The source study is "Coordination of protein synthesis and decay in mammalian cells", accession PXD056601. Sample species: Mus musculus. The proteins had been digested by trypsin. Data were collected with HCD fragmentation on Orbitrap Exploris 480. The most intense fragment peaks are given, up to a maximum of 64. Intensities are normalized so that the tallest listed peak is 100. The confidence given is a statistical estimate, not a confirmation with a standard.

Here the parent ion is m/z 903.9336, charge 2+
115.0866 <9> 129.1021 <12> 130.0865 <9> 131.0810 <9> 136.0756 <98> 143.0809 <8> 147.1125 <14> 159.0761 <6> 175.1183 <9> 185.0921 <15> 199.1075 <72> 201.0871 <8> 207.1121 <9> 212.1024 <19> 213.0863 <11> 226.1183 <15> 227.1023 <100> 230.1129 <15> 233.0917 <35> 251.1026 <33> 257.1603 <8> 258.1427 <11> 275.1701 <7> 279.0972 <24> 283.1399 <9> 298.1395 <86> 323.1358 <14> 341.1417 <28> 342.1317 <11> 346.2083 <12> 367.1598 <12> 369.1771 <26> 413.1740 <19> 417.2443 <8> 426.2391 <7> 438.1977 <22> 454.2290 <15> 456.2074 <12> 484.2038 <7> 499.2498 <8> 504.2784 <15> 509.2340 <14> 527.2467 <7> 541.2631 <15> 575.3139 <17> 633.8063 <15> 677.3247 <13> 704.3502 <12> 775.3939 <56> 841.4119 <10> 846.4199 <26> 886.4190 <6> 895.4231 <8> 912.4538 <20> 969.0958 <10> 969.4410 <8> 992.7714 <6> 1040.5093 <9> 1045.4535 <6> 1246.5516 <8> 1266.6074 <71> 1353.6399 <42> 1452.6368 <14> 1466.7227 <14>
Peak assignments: 175.1183: y1+ | 185.0921: a2+ | 213.0863: b2+ | 323.1358: b3-H2O+ | 341.1417: b3+ | 454.2290: b4+ | 504.2784: y4+ | 541.2631: b5+ | 633.8063: y11++ | 677.3247: y12++ | 775.3939: y7+ | 846.4199: y15++ | 895.4231: b8+ | 912.4538: y8+ | 1040.5093: y9+ | 1266.6074: y11+ | 1353.6399: y12+ | 1466.7227: y13+
Sequence: DPQLSPEQHPSSLSER
Chance of being right: 99%
Modified residues: none
Monoisotopic mass: 1805.8544 Da
Bonds covered: 10 of 15
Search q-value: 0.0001
Protein's organism: Mus musculus
Precursor neutral mass: 1805.853 Da
Stretches of unproven order: P6-E7, P10-S12, L13-E15